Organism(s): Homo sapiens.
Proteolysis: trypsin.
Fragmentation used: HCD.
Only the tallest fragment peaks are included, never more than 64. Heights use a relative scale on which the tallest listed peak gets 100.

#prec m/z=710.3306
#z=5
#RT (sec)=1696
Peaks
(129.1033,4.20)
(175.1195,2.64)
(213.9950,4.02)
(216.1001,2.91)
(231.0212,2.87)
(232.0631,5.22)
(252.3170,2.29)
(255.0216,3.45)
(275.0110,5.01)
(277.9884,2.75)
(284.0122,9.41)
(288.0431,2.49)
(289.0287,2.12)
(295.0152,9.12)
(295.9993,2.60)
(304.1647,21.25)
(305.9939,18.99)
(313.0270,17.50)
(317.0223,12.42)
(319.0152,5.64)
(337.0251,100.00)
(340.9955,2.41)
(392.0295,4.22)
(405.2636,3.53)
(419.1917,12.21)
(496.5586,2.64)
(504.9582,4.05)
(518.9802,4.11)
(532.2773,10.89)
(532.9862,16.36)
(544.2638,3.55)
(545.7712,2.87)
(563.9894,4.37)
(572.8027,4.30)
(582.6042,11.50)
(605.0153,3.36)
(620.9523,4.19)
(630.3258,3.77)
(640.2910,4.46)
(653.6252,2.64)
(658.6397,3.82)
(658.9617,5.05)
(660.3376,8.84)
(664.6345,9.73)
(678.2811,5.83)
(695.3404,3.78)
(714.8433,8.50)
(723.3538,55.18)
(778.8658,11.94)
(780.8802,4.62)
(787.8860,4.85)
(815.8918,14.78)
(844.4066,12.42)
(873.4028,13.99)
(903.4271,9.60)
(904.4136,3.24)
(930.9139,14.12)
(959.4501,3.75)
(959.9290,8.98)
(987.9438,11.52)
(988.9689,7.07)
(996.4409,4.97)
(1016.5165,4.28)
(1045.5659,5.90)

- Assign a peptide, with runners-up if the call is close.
  SQQDKKEEKEEAEADDGGQGEDKINEQIDER - firm

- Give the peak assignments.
  y12(2+): 723.3538
y2: 304.1647
b14(2+): 815.8918
b16(2+): 930.9139
b15(2+): 873.4028
y15(2+): 844.4066
y3: 419.1917
y13-17(2+): 778.8658
b18(2+): 987.9438
b15(3+): 582.6042
y4: 532.2773
y7: 903.4271
y5: 660.3376
y12-17(2+): 714.8433
b18(3+): 658.9617
y9(2+): 572.8027
y8: 1016.5165
b16(3+): 620.9523
y10(2+): 630.3258
b14(3+): 544.2638
b2: 216.1001
y1: 175.1195

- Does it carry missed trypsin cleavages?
  Yes, 4: after K5, K6, K9 and K23.